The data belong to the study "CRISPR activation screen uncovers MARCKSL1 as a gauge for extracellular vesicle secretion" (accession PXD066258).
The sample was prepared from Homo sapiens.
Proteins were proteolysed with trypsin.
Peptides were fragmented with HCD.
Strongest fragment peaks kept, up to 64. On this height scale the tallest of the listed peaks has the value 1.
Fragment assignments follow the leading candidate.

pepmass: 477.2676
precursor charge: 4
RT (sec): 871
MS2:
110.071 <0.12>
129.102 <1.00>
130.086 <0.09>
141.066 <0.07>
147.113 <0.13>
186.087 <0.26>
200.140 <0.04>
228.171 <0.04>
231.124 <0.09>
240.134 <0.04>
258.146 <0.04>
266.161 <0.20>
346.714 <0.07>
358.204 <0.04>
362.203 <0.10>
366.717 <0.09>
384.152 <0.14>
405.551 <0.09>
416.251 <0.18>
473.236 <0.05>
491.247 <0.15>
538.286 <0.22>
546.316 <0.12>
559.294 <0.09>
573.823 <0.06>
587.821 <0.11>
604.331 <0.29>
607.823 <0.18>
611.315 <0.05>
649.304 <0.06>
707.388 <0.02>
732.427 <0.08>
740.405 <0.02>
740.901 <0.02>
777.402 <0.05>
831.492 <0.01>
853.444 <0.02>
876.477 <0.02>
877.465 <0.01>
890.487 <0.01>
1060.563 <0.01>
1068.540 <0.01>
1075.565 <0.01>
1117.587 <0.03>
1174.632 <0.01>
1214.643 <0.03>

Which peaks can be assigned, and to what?
y(1)-H2O 129.102, y(5) 604.331, b(2) 186.087, b(11)++ 538.286, int KH 266.161, y(12)++ 607.823, y(7)++ 416.251, y(4) 491.247, int PGGGD 384.152, y(1) 147.113, b(5)-H2O 546.316, H immonium 110.071, b(12)++ 587.821, y(3) 362.203, y(12)+++ 405.551, y(11)++ 559.294, y(1)-NH3 130.086, y(6)++ 366.717, y(6) 732.427, b(6)++ 346.714, y(4)-H2O 473.236, y(2)-NH3 258.146, int VK 228.171, y(6)-NH3++ 358.204, y(11) 1117.587, y(12) 1214.643, y(14)++ isotope 740.901, y(14)++ 740.405, y(7) 831.492, b(11) 1075.565, b(12) 1174.632, y(10) 1060.563

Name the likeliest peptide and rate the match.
{"ANIKHKPGGGDVKIESQK": 0.99}

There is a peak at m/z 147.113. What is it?
m/z 147.113 is y(1): the last residue (K), charge 1+.

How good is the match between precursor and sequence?
Theoretical m/z = 477.2681, thus error = -1.0 ppm.